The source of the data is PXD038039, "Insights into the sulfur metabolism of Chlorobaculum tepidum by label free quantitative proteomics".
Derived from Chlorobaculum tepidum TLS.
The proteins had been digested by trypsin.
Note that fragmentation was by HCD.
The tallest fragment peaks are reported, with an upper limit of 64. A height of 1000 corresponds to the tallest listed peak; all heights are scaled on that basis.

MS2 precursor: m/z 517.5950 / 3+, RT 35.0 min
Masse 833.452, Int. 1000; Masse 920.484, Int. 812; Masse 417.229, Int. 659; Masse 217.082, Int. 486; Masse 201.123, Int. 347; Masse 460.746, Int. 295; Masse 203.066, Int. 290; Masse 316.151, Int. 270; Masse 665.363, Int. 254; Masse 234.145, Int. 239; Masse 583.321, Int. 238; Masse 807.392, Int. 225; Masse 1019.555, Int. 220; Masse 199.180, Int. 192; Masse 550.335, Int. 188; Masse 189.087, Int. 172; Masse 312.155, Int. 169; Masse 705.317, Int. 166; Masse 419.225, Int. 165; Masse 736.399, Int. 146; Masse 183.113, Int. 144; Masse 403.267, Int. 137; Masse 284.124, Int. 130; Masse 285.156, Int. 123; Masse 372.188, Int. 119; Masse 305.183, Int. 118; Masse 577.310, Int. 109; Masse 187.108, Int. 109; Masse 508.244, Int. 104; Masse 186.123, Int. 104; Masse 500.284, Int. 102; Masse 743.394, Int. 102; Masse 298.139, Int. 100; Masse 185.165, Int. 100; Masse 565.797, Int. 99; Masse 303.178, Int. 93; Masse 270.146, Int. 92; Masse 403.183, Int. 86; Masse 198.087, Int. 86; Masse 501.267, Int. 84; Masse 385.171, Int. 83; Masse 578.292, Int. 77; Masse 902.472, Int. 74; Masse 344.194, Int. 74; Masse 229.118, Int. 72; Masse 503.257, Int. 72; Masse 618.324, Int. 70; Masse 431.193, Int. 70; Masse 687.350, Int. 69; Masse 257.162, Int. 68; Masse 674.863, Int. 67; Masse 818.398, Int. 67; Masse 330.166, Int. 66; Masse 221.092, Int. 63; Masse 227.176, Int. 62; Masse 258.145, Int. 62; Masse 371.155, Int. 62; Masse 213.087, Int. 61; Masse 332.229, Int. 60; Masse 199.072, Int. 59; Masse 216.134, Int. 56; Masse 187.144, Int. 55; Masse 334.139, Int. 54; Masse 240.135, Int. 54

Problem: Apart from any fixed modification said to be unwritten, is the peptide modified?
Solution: No modifications to list.

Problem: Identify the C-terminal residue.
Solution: Lysine (K)

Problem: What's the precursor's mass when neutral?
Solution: With 1.00728 as the proton mass, (m/z − 1.00728) × 3 = 1549.763 Da.

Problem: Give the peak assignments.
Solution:
y3 +GKK: 332.229
y4 +A: 403.267
y5 +F: 550.335
y6 +D: 665.363
y7 +A: 736.399
y8 +P: 833.452
y8(2+): 417.229
y9 +S: 920.484
y9(2+): 460.746
y10 +V: 1019.555
y13(2+) +LSE: 674.863
b2 +SD: 203.066
b3 +L: 316.151
b4 +S: 403.183
y9-H2O: 902.472
y11-H2O(2+): 565.797
b3-H2O: 298.139
b4-H2O: 385.171
int(LS-H2O): 183.113
int(GK): 186.123
int(VS): 187.108
int(SE-CO): 189.087
int(SE-H2O): 199.072
int(LS): 201.123
int(SE): 217.082
int(DL): 229.118
int(AGK): 257.162
int(PAD): 284.124
int(LSE-H2O): 312.155
int(LSE): 330.166
int(ADF): 334.139
int(SPAD): 371.155
int(PADF): 431.193

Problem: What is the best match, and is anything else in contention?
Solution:
1) SDLSEVSPADFAGKK (confident, 99%)

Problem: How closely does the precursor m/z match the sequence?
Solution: m/z (calc) = 517.5947; error = +0.5 ppm.